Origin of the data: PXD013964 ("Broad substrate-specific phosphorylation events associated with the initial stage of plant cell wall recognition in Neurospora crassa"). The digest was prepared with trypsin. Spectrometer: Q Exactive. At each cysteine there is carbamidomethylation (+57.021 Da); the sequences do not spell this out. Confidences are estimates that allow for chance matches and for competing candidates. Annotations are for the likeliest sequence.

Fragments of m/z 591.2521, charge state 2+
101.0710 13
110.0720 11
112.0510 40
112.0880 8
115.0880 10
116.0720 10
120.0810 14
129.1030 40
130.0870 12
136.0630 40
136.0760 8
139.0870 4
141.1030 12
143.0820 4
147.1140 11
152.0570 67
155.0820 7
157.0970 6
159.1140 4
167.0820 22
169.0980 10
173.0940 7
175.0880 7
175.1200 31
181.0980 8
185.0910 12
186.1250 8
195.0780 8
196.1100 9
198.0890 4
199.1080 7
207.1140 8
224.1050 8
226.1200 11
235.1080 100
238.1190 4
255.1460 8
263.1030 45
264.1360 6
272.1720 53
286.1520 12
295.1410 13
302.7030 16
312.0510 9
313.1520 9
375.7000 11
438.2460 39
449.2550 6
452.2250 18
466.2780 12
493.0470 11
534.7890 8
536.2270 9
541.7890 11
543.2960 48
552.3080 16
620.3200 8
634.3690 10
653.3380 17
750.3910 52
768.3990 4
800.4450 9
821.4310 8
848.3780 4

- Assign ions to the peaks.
  a(2) 235.1080; y(2) 272.1720; y(7)-H3PO4 750.3910; b(2) 263.1030; y(4)-H3PO4 438.2460; y(1) 175.1200; y(6)-H3PO4 653.3380; F immonium 120.0810; Q immonium 101.0710; int PSQ-H2O 295.1410; y(7)-H3PO4²⁺ 375.7000; y(4) 536.2270; int PSQ 313.1520; y(8)-H3PO4 821.4310; R-NH3 immonium 112.0880; y(2)-NH3 255.1460; y(7) 848.3780

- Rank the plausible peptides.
  DFAPSQPS[Phospho]PR [0.99]